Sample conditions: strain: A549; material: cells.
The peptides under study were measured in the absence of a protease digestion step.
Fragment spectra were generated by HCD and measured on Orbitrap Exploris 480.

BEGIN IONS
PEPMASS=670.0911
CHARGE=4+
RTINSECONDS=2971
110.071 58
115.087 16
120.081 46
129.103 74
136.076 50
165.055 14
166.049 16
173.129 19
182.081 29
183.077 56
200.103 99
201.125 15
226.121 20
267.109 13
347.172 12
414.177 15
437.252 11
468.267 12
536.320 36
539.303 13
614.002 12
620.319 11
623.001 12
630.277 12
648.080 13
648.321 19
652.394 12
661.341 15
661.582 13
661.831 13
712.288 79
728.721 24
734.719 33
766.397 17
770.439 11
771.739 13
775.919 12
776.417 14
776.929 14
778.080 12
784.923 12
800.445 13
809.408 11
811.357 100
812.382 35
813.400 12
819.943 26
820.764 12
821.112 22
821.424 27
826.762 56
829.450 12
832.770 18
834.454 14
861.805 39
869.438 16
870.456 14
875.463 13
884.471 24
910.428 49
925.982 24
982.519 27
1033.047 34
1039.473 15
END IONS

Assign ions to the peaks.
- 182.08: y1 +Y
- 712.29: y6
- 811.36: y7 +V
- 910.43: y8 +V
- 1039.47: y9 +E
- 869.44: y15²⁺
- 925.98: y16²⁺ +L
- 982.52: y17²⁺ +I
- 1033.05: y18²⁺ +T
- 734.72: y19³⁺ +H
- 826.76: y21³⁺ +FE
- 620.32: y21⁴⁺
- 200.10: b2 +AQ
- 347.17: b3 +F
- 819.94: b14²⁺
- 884.47: b15²⁺ +E
- 623.00: b16³⁺ +V
- 832.77: b22³⁺
- 183.08: b2-NH3
- 809.41: b7-H2O
- 875.46: b15-H2O²⁺
- 267.11: int. EH
- 414.18: int. FEH
- 110.07: immonium H
- 120.08: immonium F
- 136.08: immonium Y

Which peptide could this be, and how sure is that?
AQFEHTILLRPTCKEVVSRGDDY
Chance of being right: 99%